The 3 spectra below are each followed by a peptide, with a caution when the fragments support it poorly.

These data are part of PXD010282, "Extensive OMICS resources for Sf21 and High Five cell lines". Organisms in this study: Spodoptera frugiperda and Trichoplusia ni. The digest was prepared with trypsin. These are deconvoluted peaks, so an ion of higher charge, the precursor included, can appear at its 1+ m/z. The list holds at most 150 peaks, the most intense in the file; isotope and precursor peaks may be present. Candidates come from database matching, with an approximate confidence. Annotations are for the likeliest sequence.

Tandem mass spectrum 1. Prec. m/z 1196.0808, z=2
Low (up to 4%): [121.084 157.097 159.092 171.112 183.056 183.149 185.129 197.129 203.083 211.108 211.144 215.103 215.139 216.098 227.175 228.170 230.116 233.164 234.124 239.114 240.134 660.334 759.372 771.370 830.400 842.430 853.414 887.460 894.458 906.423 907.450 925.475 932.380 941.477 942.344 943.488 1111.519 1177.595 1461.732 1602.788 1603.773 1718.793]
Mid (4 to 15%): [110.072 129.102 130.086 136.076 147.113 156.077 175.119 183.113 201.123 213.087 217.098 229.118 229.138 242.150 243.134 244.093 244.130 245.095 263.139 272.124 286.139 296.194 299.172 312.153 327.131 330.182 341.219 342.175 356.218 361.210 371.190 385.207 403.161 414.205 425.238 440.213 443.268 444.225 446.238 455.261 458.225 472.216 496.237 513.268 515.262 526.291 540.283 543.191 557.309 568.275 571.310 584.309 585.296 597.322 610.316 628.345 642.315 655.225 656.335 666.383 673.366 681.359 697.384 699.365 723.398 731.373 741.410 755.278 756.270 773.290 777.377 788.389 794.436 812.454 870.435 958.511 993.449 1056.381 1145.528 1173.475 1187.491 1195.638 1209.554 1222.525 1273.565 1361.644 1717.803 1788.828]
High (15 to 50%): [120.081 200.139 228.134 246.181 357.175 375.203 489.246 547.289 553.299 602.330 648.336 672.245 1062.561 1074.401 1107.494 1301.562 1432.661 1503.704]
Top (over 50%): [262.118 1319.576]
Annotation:
147.113,y1
246.181,y2
361.210,y3
547.289,y4
648.336,y5
777.377,y6
906.423,y7
993.449,y8
1107.494,y9
1222.525,y10
1319.576,y11
1432.661,y12
1503.704,y13
1717.803,y15
1788.828,y16
262.118,b2
375.203,b3
489.246,b4
602.330,b5
673.366,b6
788.389,b7
887.460,b8
129.102,y1-H2O
130.086,y1-NH3
228.170,y2-H2O
759.372,y6-H2O
1301.562,y11-H2O
472.216,b4-NH3
656.335,b6-NH3
771.370,b7-NH3
870.435,b8-NH3
941.477,b9-NH3
234.124,a2
171.112,int VA
183.149,int LP-CO
185.129,int LA
200.139,int NI-CO
211.144,int LP
213.087,int PD
215.103,int DV
228.134,int NI
286.139,int ADV
299.172,int NLA
327.131,int PDN
341.219,int INL
342.175,int NIN
357.175,int ADVA
403.161,int TWD
440.213,int LPDN
455.261,int NINL
672.245,int PDNSEE
120.081,immonium F
159.092,immonium W
121.084,immonium F M+1
229.138,int NI M+1
1718.793,y15 M+1
Suggested sequence: FNINLADVALPDNSEETWDVK via the M+1 peak
How sure: high
Not ruled out: none
PTMs: none; Formula: C106H160N26O37

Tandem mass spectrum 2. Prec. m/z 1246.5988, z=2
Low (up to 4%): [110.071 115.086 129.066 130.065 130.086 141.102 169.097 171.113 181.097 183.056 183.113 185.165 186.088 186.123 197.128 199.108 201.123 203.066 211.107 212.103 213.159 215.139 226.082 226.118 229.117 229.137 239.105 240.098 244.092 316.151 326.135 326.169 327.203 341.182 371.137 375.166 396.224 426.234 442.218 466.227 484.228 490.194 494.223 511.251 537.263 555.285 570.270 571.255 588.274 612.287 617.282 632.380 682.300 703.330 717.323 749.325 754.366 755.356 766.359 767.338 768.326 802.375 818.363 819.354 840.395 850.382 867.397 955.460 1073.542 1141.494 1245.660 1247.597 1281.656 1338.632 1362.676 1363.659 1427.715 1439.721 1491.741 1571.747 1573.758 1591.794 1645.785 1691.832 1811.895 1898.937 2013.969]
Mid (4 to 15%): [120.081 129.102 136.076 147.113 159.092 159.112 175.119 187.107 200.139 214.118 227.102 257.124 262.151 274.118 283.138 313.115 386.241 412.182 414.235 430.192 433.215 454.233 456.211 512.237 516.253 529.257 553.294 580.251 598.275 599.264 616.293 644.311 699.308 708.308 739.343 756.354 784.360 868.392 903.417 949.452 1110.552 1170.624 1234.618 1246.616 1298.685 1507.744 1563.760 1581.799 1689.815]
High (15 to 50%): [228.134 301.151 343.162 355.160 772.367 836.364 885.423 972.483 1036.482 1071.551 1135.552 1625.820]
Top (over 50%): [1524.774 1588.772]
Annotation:
175.119,y1
262.151,y2
433.215,y4
580.251,y5
708.308,y6
836.364,y7
949.452,y8
1036.482,y9
1135.552,y10
1234.618,y11
1362.676,y12
1588.772,y14
1689.815,y15
187.107,b2
301.151,b3
414.235,b4
529.257,b5
616.293,b6
802.375,b7
903.417,b8
516.253,y5-CH4SO
644.311,y6-CH4SO
772.367,y7-CH4SO
818.363,y7-H2O
972.483,y9-CH4SO
1071.551,y10-CH4SO
1170.624,y11-CH4SO
1298.685,y12-CH4SO
1427.715,y13-CH4SO
1524.774,y14-CH4SO
1571.747,y14-NH3
1625.820,y15-CH4SO
1811.895,y16-CH4SO
1898.937,y17-CH4SO
2013.969,y18-CH4SO
169.097,b2-H2O
283.138,b3-H2O
396.224,b4-H2O
511.251,b5-H2O
512.237,b5-NH3
599.264,b6-NH3
784.360,b7-H2O
1338.632,b12-H2O
159.112,a2
386.241,a4
171.113,int TP-CO
181.097,int TP-H2O
183.113,int SL-H2O
186.123,int VN-CO
199.108,int TP
200.139,int NL-CO
201.123,int SL
203.066,int DS
214.118,int VN
227.102,int PE
228.134,int NL
229.117,int LD
257.124,int QQ
274.118,int SW
316.151,int LDS
327.203,int VNL
343.162,int NLD
355.160,int PEQ
375.166,int SWT
430.192,int NLDS
454.233,int PEQV
456.211,int TPEQ
490.194,int DSWT
553.294,int PEQVV
159.092,immonium W
229.137,int NL M+1
Suggested sequence: SVNLDSWTPEQVVSLQQM[+15.9949]GNSR via the M+1 peak
How sure: high
Not ruled out: none
PTMs: oxidation on M18; Formula: C104H167N31O38S

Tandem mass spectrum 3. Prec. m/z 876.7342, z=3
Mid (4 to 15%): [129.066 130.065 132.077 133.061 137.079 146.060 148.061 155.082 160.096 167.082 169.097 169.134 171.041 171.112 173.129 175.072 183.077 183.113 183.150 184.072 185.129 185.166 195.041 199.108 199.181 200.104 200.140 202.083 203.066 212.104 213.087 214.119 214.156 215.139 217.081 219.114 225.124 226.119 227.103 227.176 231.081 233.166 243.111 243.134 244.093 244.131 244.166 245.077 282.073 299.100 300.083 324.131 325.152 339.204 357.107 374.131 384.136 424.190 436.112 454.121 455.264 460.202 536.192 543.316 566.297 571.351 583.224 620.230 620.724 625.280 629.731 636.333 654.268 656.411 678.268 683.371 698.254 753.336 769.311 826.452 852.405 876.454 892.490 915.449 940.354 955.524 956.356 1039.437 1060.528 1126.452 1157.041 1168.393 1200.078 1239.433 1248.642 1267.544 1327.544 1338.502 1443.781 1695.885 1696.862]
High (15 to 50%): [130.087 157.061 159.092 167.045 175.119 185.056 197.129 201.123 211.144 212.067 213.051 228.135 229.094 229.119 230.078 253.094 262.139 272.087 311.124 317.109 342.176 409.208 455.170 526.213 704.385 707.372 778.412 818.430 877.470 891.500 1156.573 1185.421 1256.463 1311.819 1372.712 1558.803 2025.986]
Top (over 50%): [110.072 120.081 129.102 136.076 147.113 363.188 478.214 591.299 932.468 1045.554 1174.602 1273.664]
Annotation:
147.113,y1
262.139,y2
363.188,y3
478.214,y4
591.299,y5
704.385,y6
818.430,y7
932.468,y8
1045.554,y9
1174.602,y10
1273.664,y11
1372.712,y12
1443.781,y13
1558.803,y14
1695.885,y15
2025.986,y19
1200.078,y23^2+
230.078,b2
317.109,b3
374.131,b4
1185.421,b12
1256.463,b13
678.268,b14^2+
129.102,y1-H2O
130.087,y1-NH3
244.131,y2-H2O
460.202,y4-H2O
915.449,y8-NH3
1156.573,y10-H2O
212.067,b2-H2O
213.051,b2-NH3
299.100,b3-H2O
300.083,b3-NH3
357.107,b4-NH3
1168.393,b12-NH3
1239.433,b13-NH3
620.230,b13-NH3^2+
1338.502,b14-NH3
202.083,a2
129.066,int GA
171.112,int AV
175.072,int N[+0.9840]S-CO
185.056,int N[+0.9840]S-H2O
199.181,int LL-CO
200.104,int GAA
200.140,int LN-CO
201.123,int VE-CO
203.066,int N[+0.9840]S
215.139,int EL-CO
217.081,int DT
225.124,int EL-H2O
227.176,int LL
228.135,int LN
229.094,int NN
229.119,int VE
243.134,int EL
244.093,int DGA
253.094,int HD
324.131,int HDA
342.176,int LNN
384.136,int MHD
455.170,int AMHD
455.264,int LNNL
110.072,immonium H
231.081,b2 M+1
Suggested sequence: NN[+0.9840]SGNDGAAMHDAVVELNNLLDTDK
How sure: low
Not ruled out: N[+0.9840]NSGNDGAAMHDAVVELNNLLDTDK - very low
These differ only in where the modification sits.